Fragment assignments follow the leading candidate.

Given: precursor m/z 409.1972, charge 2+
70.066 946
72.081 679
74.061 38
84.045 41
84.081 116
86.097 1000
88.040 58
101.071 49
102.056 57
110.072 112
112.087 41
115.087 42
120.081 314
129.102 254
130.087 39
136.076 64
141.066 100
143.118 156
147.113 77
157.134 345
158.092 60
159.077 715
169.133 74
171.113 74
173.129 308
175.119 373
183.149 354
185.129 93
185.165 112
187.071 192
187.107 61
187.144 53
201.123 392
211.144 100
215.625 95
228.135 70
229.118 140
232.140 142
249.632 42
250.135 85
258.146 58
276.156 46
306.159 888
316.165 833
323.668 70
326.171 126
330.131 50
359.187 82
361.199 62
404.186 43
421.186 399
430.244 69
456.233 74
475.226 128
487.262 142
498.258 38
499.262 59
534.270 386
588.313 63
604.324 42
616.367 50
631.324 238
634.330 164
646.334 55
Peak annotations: 70.066: imm P, 86.097: imm L/I, 88.040: a1, 112.087: imm R-NH3, 158.092: y1-NH3, 159.077: a2, 175.119: y1, 183.149: internal-PL-CO, 187.071: b2, 201.123: internal-LD-CO, 211.144: internal-PL, 229.118: internal-LD, 306.159: y2, 316.165: y5 2+, 326.171: internal-PLD, 421.186: y3, 534.270: y4, 631.324: y5
Best candidate: DAPLDMR [99%]
Modified residues: none
Molecular formula: C33H56N10O12S
Calculated monoisotopic mass: 816.3800 Da
Precursor error: -0.2 ppm
Explained intensity: 59%
Backbone bonds with an ion: 5 of 6
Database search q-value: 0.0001
Precursor neutral mass: 816.380 Da
Residues whose order the peaks leave open: D1-A2

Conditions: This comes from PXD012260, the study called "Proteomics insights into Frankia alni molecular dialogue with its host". organism=Frankia alni ACN14a. Experimental condition: strain: ACN14a. enzyme=trypsin. The instrument used was Q Exactive.